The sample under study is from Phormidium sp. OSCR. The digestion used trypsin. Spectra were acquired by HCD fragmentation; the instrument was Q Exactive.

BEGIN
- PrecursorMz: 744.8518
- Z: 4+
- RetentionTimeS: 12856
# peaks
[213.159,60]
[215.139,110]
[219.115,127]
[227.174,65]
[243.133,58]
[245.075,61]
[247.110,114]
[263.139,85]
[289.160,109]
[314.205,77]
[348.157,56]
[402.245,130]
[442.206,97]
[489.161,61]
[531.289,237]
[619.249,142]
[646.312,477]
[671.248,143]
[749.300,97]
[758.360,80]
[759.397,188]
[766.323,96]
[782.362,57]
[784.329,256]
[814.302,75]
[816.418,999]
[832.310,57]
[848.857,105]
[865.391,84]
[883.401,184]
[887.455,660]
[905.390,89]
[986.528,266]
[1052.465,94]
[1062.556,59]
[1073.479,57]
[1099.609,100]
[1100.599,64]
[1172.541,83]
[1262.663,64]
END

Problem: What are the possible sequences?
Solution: M[Oxidation]VTYC[Carbamidomethyl]LVAGGTGPM[Oxidation]DEYLVAGIDEINR, 99%

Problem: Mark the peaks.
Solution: 289.160 = y2 | 402.245 = y3 | 531.289 = y4 | 646.312 = y5 | 759.397 = y6 | 816.418 = y7 | 887.455 = y8 | 986.528 = y9 | 1099.609 = y10 | 1262.663 = y11 | 247.110 = b2 | 348.157 = b3 | 671.248 = b5 | 784.329 = b6 | 883.401 = b7 | 766.323 = b6-18 | 865.391 = b7-18 | 219.115 = a2 | 213.159 = internal-LV | 215.139 = internal-EI-28 | 243.133 = internal-EI | 245.075 = internal-DE | 489.161 = internal-PM[Oxidation]DE